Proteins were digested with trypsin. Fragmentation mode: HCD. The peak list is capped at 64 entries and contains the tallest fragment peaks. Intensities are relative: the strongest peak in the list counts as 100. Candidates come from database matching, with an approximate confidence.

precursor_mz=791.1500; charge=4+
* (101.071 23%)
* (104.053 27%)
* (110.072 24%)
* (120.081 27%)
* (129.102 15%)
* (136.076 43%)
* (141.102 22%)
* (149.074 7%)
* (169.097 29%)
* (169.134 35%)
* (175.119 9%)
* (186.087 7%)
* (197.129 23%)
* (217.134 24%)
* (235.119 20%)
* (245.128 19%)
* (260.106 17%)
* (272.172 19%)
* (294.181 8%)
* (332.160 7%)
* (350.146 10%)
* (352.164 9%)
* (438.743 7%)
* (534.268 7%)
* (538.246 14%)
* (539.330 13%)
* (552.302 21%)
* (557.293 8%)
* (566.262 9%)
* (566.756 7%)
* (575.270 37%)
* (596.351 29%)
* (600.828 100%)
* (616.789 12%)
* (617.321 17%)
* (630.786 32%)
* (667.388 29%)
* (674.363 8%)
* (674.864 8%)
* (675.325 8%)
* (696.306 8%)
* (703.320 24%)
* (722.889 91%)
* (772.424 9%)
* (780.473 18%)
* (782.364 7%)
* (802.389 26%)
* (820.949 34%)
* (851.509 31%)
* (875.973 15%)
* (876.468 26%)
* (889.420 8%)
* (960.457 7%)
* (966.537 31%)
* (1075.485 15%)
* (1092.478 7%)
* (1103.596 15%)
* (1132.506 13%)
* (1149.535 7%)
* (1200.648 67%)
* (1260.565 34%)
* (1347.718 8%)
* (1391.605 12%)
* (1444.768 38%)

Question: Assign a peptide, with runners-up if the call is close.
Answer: PAYSFHVSADGQMQPVPFPPDALIGPGIPR (0.98)

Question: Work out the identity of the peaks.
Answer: {"136.076": "imm. Y", "1260.565": "b12", "630.786": "b12 2+", "596.351": "y6", "169.097": "b2", "104.053": "imm. M", "120.081": "imm. F", "802.389": "b7", "703.320": "b6", "110.072": "imm. H", "101.071": "imm. Q", "141.102": "a2", "272.172": "y2", "1075.485": "b10", "538.246": "b10 2+", "1132.506": "b11", "539.330": "y5", "1391.605": "b13", "175.119": "y1", "566.262": "b5", "352.164": "b6 2+", "675.325": "a6", "294.181": "int PVP", "696.306": "b13 2+", "889.420": "b8", "960.457": "b9", "332.160": "b3", "566.756": "b11 2+"}

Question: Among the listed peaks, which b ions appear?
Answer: b2, b3, b5, b6, b7, b8, b9, b10, b11, b12 and b13.

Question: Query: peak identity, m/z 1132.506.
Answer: The peak at m/z 1132.506 is assigned to b11, which represents the first 11 residues (PAYSFHVSADG), charge 1+.

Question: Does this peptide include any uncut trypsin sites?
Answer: No site was missed.